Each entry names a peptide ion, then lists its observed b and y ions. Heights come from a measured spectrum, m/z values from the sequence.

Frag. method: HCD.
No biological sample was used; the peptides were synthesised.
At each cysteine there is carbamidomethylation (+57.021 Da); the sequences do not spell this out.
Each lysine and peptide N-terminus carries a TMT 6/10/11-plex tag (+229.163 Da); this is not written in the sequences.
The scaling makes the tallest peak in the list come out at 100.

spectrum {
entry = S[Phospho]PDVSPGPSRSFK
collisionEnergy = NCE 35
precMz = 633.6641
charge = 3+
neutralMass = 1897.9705
m/e	I [%]	assignment
376.276	39	y1
397.169	51	b1
427.258	4	y5²⁺
475.785	3	y6²⁺
504.295	2	y7²⁺
523.344	10	y2
552.822	41	y8²⁺
596.338	32	y9²⁺
609.248	21	b3
610.376	21	y3
645.872	100	y10²⁺
703.385	6	y11²⁺
708.317	5	b4
751.912	84	y12²⁺
1046.476	2	b8
1104.636	6	y8
}

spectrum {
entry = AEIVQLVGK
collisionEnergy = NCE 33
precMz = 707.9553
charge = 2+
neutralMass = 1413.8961
m/e	I [%]	assignment
301.207	41	b1
376.276	19	y1
430.250	89	b2
433.297	97	y2
532.366	70	y3
543.334	89	b3
557.855	11	y8²⁺
642.402	100	b4
645.450	51	y4
770.461	72	b5
773.508	66	y5
872.577	62	y6
883.545	44	b6
982.613	46	b7
985.661	30	y7
1039.635	7	b8
1114.703	23	y8
}

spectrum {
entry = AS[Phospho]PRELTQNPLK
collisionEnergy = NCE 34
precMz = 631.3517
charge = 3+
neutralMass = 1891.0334
m/e	I [%]	assignment
293.710	12	y3²⁺
301.207	10	b1
361.183	16	b4²⁺
376.276	56	y1
425.705	12	b5²⁺
468.206	15	b2
482.247	6	b6²⁺
489.360	13	y2
532.771	2	b7²⁺
586.413	48	y3
653.821	13	b9²⁺
700.456	15	y4
712.925	100	y10²⁺
929.562	6	y6
}

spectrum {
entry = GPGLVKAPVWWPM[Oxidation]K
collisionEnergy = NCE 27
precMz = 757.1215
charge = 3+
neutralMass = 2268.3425
m/e	I [%]	assignment
287.192	14	b1
310.686	17	y3²⁺
376.276	10	y1
403.725	10	y4²⁺
505.842	21	b6²⁺
541.360	76	b7²⁺
589.887	7	b8²⁺
594.826	7	y7²⁺
620.364	79	y3
639.421	83	b9²⁺
653.418	7	b5
732.461	93	b10²⁺
806.443	21	y4
808.973	3	y9²⁺
825.500	100	b11²⁺
858.507	3	y10²⁺
992.086	7	y13²⁺
992.523	14	y5
1188.644	10	y7
}

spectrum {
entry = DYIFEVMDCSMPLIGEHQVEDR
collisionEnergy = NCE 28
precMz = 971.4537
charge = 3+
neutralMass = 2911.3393
m/e	I [%]	assignment
175.119	7	y1
290.146	14	y2
485.223	13	y8²⁺
518.257	9	y4
541.765	23	y9²⁺
621.345	17	b3
646.833	80	y11²⁺
712.354	14	y12²⁺
768.413	18	b4
783.374	12	y6
835.885	12	y14²⁺
897.456	49	b5
969.438	61	y8
996.524	56	b6
1082.522	21	y9
1127.564	14	b7
1242.591	14	b8
1292.659	100	y11
1489.654	14	b10
1620.695	17	b11
}